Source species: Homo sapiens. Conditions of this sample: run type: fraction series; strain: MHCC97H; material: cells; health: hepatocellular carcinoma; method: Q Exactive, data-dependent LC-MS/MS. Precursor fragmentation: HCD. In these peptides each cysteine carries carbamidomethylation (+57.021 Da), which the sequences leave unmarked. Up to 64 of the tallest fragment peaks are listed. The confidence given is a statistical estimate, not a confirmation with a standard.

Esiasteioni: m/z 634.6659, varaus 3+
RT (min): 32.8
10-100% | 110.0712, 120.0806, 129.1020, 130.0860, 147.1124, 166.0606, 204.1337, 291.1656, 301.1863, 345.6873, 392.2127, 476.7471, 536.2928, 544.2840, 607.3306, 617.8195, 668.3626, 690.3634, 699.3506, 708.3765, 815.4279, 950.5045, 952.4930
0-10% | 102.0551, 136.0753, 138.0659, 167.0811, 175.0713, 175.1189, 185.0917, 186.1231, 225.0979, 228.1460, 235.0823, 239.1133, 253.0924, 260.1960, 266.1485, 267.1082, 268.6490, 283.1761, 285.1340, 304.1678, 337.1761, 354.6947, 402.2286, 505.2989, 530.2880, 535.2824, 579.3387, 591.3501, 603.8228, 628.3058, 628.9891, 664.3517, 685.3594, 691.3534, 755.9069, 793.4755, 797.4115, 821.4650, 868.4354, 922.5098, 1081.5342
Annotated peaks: 147.11: y1; 204.13: y2; 291.17: y3; 392.21: y4; 505.30: y5; 668.36: y6; 815.43: y7; 952.49: y8; 476.75: y8^2+; 1081.53: y9; 228.15: b2; 536.29: b5; 268.65: b5^2+; 607.33: b6; 304.17: b6^2+; 708.38: b7; 354.69: b7^2+; 821.47: b8; 950.50: b9; 544.28: b10^2+; 617.82: b11^2+; 699.35: b12^2+; 129.10: y1-H2O; 130.09: y1-NH3; 186.12: y2-H2O; 797.41: y7-H2O; 690.36: b7-H2O; 691.35: b7-NH3; 345.69: b7-H2O^2+; 402.23: b8-H2O^2+; 535.28: b10-H2O^2+; 579.34: a6; 922.51: a9; 628.99: precursor-NH3^3+; 239.11: internal EH-CO; 266.15: internal APP; 267.11: internal EH; 285.13: internal HF; 102.06: imm E; 110.07: imm H; 120.08: imm F; 136.08: imm Y
Top hit: RAPPNATLEHFYLTSGK
Est. probability: 0.99
Alternatives: n/a
Theoretical neutral mass: 1900.9795 Da
Share of listed intensity explained: 76%
Cleavages seen: 13 of 16
Source protein: Ceramide synthase 2 (CERS2, Q96G23)
Organism: Homo sapiens
Neutral mass: 1900.976 Da